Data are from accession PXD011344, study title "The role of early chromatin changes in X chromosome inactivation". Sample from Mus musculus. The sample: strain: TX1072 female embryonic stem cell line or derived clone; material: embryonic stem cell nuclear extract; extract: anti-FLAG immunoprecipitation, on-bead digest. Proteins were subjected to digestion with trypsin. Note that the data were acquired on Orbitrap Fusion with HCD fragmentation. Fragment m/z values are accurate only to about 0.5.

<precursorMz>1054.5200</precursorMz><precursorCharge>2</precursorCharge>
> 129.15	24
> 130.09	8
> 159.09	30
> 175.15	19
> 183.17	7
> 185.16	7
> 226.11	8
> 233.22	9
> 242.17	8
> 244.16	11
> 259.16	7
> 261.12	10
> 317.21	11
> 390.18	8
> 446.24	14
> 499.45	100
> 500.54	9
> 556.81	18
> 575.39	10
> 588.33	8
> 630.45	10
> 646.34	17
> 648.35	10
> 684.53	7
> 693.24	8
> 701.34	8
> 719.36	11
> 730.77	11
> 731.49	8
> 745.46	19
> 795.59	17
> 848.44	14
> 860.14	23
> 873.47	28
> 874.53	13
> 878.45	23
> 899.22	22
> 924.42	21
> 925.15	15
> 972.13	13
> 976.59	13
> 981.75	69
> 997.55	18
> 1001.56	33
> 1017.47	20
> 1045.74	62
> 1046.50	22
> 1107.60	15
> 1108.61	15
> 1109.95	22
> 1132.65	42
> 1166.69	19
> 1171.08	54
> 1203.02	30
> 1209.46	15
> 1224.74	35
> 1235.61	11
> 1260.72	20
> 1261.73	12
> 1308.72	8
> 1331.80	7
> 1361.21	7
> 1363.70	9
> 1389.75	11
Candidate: FLEEEAEKMKQVAEEAAR 99%
Modified residues: none
Error: -0.1 ppm
Matched intensity: 43%
From protein: Plectin (Plec, Q9QXS1)
Location: 2410-2427
Measured neutral mass: 2107.025 Da
Order not fixed by the main ion series: F1-L2
Annotated peaks:
> 129.15	24 (?)
> 130.09	8 (?)
> 159.09	30 (?)
> 175.15	19 (y1)
> 183.17	7 (?)
> 185.16	7 (?)
> 226.11	8 (?)
> 233.22	9 (a2)
> 242.17	8 (?)
> 244.16	11 (b2-NH3)
> 259.16	7 (?)
> 261.12	10 (b2)
> 317.21	11 (y3)
> 390.18	8 (b3)
> 446.24	14 (y4)
> 499.45	100 (?)
> 500.54	9 (?)
> 556.81	18 (?)
> 575.39	10 (y5)
> 588.33	8 (?)
> 630.45	10 (?)
> 646.34	17 (y6)
> 648.35	10 (b5)
> 684.53	7 (?)
> 693.24	8 (?)
> 701.34	8 (b6-H2O)
> 719.36	11 (b6)
> 730.77	11 (?)
> 731.49	8 (?)
> 745.46	19 (y7)
> 795.59	17 (y14++)
> 848.44	14 (b7)
> 860.14	23 (y15++)
> 873.47	28 (y8)
> 874.53	13 (y8 isotope)
> 878.45	23 (?)
> 899.22	22 (?)
> 924.42	21 (y16++)
> 925.15	15 (?)
> 972.13	13 (y17-H2O++)
> 976.59	13 (b8)
> 981.75	69 (?)
> 997.55	18 (?)
> 1001.56	33 (y9)
> 1017.47	20 (?)
> 1045.74	62 (precursor-H2O++)
> 1046.50	22 (?)
> 1107.60	15 (b9)
> 1108.61	15 (?)
> 1109.95	22 (?)
> 1132.65	42 (y10)
> 1166.69	19 (?)
> 1171.08	54 (?)
> 1203.02	30 (?)
> 1209.46	15 (?)
> 1224.74	35 (?)
> 1235.61	11 (b10)
> 1260.72	20 (y11)
> 1261.73	12 (y11 isotope)
> 1308.72	8 (?)
> 1331.80	7 (?)
> 1361.21	7 (?)
> 1363.70	9 (b11)
> 1389.75	11 (y12)